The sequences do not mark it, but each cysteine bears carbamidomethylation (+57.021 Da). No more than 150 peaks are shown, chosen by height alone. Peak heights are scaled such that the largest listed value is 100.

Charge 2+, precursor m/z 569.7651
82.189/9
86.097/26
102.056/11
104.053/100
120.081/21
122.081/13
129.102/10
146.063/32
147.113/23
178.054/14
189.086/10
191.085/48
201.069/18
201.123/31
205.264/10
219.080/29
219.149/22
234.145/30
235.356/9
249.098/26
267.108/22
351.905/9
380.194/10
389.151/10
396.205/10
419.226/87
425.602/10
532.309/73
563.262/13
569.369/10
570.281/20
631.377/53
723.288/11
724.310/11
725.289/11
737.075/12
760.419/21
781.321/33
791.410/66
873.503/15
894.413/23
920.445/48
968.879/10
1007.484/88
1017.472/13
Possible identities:
#1 MSECVLGQSK	very strong
Modified residues: only the fixed ones | Mass error: -0.2 ppm | Share of listed intensity explained: 62% | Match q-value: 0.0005 | Observed mass: 1137.516 Da | Order taken from the database: G7-Q8
Assigned peaks: 86.097 is Imm-L/I; 102.056 is Imm-E; 104.053 is Imm-M; 129.102 is y1-H2O; 147.113 is y1; 191.085 is a2; 201.069 is b2-H2O; 219.080 is b2; 234.145 is y2; 389.151 is int. ECV; 396.205 is y7++; 419.226 is y4; 532.309 is y5; 631.377 is y6; 791.410 is y7; 920.445 is y8; 1007.484 is y9

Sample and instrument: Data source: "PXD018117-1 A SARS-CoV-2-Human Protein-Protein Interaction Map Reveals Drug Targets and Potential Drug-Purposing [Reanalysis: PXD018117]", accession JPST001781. Digestion enzyme: trypsin. Spectrometer: Q Exactive Plus.